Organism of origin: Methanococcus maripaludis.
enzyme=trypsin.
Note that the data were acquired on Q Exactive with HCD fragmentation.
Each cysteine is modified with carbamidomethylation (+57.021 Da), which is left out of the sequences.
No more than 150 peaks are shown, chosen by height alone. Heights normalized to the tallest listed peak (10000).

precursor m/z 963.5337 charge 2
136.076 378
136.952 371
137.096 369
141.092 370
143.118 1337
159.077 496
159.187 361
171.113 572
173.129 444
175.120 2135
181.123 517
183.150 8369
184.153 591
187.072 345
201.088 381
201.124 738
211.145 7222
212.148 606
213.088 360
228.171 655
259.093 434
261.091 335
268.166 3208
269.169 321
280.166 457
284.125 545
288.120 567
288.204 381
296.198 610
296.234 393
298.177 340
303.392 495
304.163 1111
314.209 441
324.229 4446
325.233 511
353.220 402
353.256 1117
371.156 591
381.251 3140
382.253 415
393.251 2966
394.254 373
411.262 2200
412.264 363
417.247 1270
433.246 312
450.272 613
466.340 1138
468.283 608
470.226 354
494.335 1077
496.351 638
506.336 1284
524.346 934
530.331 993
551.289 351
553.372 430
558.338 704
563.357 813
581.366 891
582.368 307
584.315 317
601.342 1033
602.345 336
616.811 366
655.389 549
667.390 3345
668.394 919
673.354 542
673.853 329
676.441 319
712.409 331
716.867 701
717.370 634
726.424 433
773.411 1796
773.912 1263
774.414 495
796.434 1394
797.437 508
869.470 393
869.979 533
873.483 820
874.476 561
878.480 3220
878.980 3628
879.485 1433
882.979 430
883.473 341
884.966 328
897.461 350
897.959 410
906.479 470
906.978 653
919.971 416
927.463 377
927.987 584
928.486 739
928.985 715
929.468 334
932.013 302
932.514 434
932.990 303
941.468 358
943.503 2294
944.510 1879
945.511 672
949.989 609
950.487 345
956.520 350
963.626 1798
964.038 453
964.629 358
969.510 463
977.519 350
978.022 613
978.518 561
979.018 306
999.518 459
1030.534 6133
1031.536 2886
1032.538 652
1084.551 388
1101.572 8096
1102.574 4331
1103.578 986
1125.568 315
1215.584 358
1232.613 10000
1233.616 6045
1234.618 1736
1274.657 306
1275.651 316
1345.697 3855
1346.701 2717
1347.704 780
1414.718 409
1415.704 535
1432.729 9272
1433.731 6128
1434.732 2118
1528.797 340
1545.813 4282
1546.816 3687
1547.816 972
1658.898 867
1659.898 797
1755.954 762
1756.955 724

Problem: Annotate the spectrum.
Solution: 175.120 = y1 | 304.163 = y2 | 417.247 = y3 | 530.331 = y4 | 667.390 = y5 | 796.434 = y6 | 943.503 = y7 | 1030.534 = y8 | 1101.572 = y9 | 551.289 = y9 2+ | 1232.613 = y10 | 616.811 = y10 2+ | 1345.697 = y11 | 673.354 = y11 2+ | 1432.729 = y12 | 716.867 = y12 2+ | 1545.813 = y13 | 773.411 = y13 2+ | 1658.898 = y14 | 1755.954 = y15 | 878.480 = y15 2+ | 171.113 = b2 | 268.166 = b3 | 381.251 = b4 | 494.335 = b5 | 581.366 = b6 | 1084.551 = y9-NH3 | 1215.584 = y10-NH3 | 1414.718 = y12-H2O | 1415.704 = y12-NH3 | 1528.797 = y13-NH3 | 869.470 = y15-H2O 2+ | 563.357 = b6-H2O | 676.441 = b7-H2O | 143.118 = a2 | 353.256 = a4 | 466.340 = a5 | 553.372 = a6 | 159.077 = internal AS | 173.129 = internal LS-CO | 183.150 = internal IP-CO | 201.124 = internal LS | 211.145 = internal IP | 296.198 = internal ILS-H2O | 314.209 = internal ILS | 324.229 = internal IPI | 411.262 = internal PILS | 524.346 = internal PILSL | 655.389 = internal PILSLM | 184.153 = internal IP-CO 13C | 212.148 = internal IP 13C | 269.169 = b3 13C | 325.233 = internal IPI 13C | 382.253 = b4 13C | 412.264 = internal PILS 13C | 582.368 = b6 13C | 668.394 = y5 13C | 673.853 = y11 2+ 13C | 717.370 = y12 2+ 13C | 773.912 = y13 2+ 13C | 774.414 = y13 2+ 13C2 | 797.437 = y6 13C | 869.979 = y15-H2O 2+ 13C | 878.980 = y15 2+ 13C | 879.485 = y15 2+ 13C2 | 944.510 = y7 13C | 945.511 = y7 13C2 | 1031.536 = y8 13C | 1032.538 = y8 13C2 | 1102.574 = y9 13C | 1103.578 = y9 13C2 | 1233.616 = y10 13C | 1234.618 = y10 13C2 | 1346.701 = y11 13C | 1347.704 = y11 13C2 | 1433.731 = y12 13C | 1434.732 = y12 13C2 | 1546.816 = y13 13C | 1547.816 = y13 13C2 | 1659.898 = y14 13C | 1756.955 = y15 13C

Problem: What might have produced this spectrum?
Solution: GIPILSLMASFEHLIER
Confidence in the match: 0.99
Lower-ranked matches: none found

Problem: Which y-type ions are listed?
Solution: y1, y2, y3, y4, y5, y6, y7, y8, y9, y10, y11, y12, y13, y14 and y15.